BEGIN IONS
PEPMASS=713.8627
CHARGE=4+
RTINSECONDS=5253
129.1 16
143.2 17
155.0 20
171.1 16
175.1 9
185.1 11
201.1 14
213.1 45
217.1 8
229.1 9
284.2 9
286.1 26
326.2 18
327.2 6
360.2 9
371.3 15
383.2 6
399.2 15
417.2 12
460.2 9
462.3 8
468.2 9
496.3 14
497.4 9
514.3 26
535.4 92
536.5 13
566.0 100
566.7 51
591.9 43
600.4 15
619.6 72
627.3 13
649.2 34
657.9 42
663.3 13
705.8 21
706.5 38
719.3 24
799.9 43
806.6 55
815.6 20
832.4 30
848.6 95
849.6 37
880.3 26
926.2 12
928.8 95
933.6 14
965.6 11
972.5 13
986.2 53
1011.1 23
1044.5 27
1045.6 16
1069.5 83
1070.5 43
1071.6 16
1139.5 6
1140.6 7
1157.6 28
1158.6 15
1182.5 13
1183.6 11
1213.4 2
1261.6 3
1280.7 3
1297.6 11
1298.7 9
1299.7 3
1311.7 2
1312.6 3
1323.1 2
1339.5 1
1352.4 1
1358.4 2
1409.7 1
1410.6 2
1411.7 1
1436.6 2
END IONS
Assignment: EKLSNFLPDLPGMIDLPGSHDNSSLR, high
Formula: C124H198N34O41S
Matched intensity: 45%
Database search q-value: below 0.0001
Organism: Mus musculus
Measured neutral mass: 2851.422 Da
Annotated peaks: {"y1": 175.1, "b6++": 360.2, "b3": 371.3, "y4": 462.3, "y10++": 535.4, "y16+++": 566.0, "y11++": 591.9, "y13++": 705.8, "b6": 719.3, "y15++": 799.9, "b7": 832.4, "y16++": 848.6, "y9": 972.5, "y19++": 1011.1, "b9": 1044.5, "b9 M+1": 1045.6, "y10": 1069.5, "y10 M+1": 1070.5, "b10-NH3": 1140.6, "b10": 1157.6, "b10 M+1": 1158.6, "y11": 1182.5, "y11 M+1": 1183.6, "y12-NH3": 1280.7, "y12": 1297.6, "y12 M+1": 1298.7, "b12": 1311.7, "y13": 1410.6, "y13 M+1": 1411.7}

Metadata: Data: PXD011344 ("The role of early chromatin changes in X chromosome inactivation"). The biological source of the sample is Mus musculus. Conditions of this sample: strain: TX1072 female embryonic stem cell line or derived clone; material: embryonic stem cell nuclear extract; extract: anti-FLAG immunoprecipitation, on-bead digest. Digest: trypsin. Acquisition: HCD on Orbitrap Fusion. Low-resolution MS/MS; allow 0.5 m/z on fragment masses.